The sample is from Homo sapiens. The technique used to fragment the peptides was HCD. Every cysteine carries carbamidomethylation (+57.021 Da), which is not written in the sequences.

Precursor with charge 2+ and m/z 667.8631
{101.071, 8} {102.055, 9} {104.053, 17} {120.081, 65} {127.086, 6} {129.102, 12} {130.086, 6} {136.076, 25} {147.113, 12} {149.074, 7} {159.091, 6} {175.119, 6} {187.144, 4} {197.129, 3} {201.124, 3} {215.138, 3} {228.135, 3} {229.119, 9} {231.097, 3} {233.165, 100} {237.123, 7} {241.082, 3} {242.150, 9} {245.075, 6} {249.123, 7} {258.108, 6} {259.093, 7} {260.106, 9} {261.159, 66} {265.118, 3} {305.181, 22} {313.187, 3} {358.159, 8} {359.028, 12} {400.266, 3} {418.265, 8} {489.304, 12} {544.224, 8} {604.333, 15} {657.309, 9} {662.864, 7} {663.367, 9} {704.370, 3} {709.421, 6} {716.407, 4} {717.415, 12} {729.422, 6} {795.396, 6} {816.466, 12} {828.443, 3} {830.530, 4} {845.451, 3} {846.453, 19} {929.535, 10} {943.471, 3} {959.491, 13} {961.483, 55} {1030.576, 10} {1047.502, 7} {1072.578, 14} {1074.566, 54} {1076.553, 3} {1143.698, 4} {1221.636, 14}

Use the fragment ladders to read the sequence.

The precursor is at m/z 667.8631, its charge is 2+, and its neutral mass is 1333.712 Da.

y ladder, read from the C-terminal end, beginning with water plus a proton (19.018):
y1 147.113: +128.095 = K
y3 305.181: +158.068 = a gap that may be A + S, or G + T (this step gives no order)
y4 418.265: +113.084 = L/I
y5 489.304: +71.039 = A
y6 604.333: +115.029 = D
y7 717.415: +113.082 = L/I
y8 846.453: +129.038 = E
y9 961.483: +115.030 = D
y10 1074.566: +113.083 = L/I
y11 1221.636: +147.070 = F
Between the last y ion and the whole peptide (MH+): 113.08 = L/I

Together the steps give LFLDELDAL[158.068]K, with each open stretch written as its mass. Any L could be I.

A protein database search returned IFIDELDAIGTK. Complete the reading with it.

Gap 158.068 -> GT (158.069)
The whole peptide comes to 1333.713 Da, against 1333.712 measured.

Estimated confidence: 99%
Assigned peaks:
m/z 147.113: y1
m/z 305.181: y3
m/z 418.265: y4
m/z 489.304: y5
m/z 604.333: y6
m/z 717.415: y7
m/z 846.453: y8
m/z 961.483: y9
m/z 1074.566: y10
m/z 1221.636: y11
m/z 261.159: b2
m/z 129.102: y1-H2O
m/z 130.086: y1-NH3
m/z 828.443: y8-H2O
m/z 943.471: y9-H2O
m/z 233.165: a2
m/z 201.124: internal-ID-CO
m/z 229.119: internal-ID
m/z 242.150: internal-AIG
m/z 245.075: internal-DE
m/z 358.159: internal-IDE
m/z 102.055: immonium E
m/z 120.081: immonium F